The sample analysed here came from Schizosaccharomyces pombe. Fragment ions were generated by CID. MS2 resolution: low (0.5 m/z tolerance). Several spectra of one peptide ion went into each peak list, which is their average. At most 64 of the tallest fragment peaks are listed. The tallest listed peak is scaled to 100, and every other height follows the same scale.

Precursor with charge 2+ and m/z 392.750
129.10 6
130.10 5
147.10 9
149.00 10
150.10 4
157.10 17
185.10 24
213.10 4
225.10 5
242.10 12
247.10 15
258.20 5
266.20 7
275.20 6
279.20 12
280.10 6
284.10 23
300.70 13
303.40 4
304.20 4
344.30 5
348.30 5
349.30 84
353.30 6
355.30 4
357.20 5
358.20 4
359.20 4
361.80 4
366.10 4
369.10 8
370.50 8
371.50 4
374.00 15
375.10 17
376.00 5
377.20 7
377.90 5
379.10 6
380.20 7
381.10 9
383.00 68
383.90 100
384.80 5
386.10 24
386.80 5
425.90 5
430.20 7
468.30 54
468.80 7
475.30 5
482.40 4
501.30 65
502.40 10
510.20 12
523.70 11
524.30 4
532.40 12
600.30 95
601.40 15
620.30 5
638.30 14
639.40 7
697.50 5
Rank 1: SPVLLQK
Conf.: 95%
Mods: none; Intensity explained: 54%; Protein match: BTB/POZ domain-containing protein 2 (btb2, O74778); Position in protein: 58-64; Organism: Schizosaccharomyces pombe; Stretches of unproven order: none
Explained peaks:
129.10 6 unknown
130.10 5 unknown
147.10 9 y1
149.00 10 unknown
150.10 4 unknown
157.10 17 a2
185.10 24 b2
213.10 4 unknown
225.10 5 unknown
242.10 12 unknown
247.10 15 unknown
258.20 5 unknown
266.20 7 unknown
275.20 6 y2
279.20 12 unknown
280.10 6 unknown
284.10 23 b3
300.70 13 y5(2+)
303.40 4 unknown
304.20 4 unknown
344.30 5 unknown
348.30 5 unknown
349.30 84 y6(2+)
353.30 6 unknown
355.30 4 unknown
357.20 5 unknown
358.20 4 unknown
359.20 4 unknown
361.80 4 unknown
366.10 4 unknown
369.10 8 unknown
370.50 8 unknown
371.50 4 unknown
374.00 15 unknown
375.10 17 unknown
376.00 5 unknown
377.20 7 unknown
377.90 5 unknown
379.10 6 b4-H2O
380.20 7 unknown
381.10 9 unknown
383.00 68 unknown
383.90 100 precursor-H2O(2+)
384.80 5 unknown
386.10 24 unknown
386.80 5 unknown
425.90 5 unknown
430.20 7 unknown
468.30 54 unknown
468.80 7 unknown
475.30 5 unknown
482.40 4 unknown
501.30 65 y4
502.40 10 y4 M+1
510.20 12 b5
523.70 11 unknown
524.30 4 unknown
532.40 12 unknown
600.30 95 y5
601.40 15 y5 M+1
620.30 5 b6-H2O
638.30 14 b6
639.40 7 b6 M+1
697.50 5 y6